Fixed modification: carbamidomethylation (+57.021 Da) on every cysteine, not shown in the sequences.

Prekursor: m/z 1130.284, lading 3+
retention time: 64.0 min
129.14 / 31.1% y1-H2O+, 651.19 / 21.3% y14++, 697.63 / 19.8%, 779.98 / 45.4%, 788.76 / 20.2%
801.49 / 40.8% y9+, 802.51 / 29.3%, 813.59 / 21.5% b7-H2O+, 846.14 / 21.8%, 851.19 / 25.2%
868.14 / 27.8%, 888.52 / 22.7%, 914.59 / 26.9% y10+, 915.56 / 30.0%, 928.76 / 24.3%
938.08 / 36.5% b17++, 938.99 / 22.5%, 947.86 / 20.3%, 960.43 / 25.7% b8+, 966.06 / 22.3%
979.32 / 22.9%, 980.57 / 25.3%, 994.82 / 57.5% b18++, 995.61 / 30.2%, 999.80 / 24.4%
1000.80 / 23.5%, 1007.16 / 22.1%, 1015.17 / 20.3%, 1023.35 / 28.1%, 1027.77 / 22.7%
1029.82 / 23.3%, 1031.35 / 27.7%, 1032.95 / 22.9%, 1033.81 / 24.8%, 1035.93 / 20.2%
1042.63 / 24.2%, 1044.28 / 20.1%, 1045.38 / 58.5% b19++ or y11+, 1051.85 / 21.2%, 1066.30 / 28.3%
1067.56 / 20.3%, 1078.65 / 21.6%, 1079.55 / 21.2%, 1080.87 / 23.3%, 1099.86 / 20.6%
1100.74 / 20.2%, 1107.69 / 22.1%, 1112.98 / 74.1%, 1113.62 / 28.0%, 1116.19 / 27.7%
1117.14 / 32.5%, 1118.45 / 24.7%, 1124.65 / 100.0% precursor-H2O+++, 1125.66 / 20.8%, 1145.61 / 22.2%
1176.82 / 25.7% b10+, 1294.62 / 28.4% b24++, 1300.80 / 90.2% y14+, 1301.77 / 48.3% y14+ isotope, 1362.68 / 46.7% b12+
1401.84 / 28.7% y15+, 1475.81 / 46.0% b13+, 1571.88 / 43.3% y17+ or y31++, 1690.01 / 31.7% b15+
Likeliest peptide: VFSVLREESESVLTLKGLTPTGMLPSGVLSGGK (0.90)
PTMs: none
Monoisotopic mass: 3387.8323 Da
Backbone bonds with an ion: 10 of 32
From protein: Protein phosphatase 3 catalytic subunit alpha (Ppp3ca, P63328)
Species: Mus musculus
Measured neutral mass: 3387.830 Da
Residues whose order the peaks leave open: V1-E8, S9-E10, S11-V12, T14-L15, K16-G17, P20-M23, P25-K33

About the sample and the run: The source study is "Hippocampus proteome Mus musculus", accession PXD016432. In terms of species, the sample is from Mus musculus. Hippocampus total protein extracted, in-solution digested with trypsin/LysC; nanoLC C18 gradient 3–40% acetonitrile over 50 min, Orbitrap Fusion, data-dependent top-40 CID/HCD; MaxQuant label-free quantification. Protease used: trypsin. Acquisition: HCD on Orbitrap Fusion ETD. MS2 resolution: low (0.5 m/z tolerance).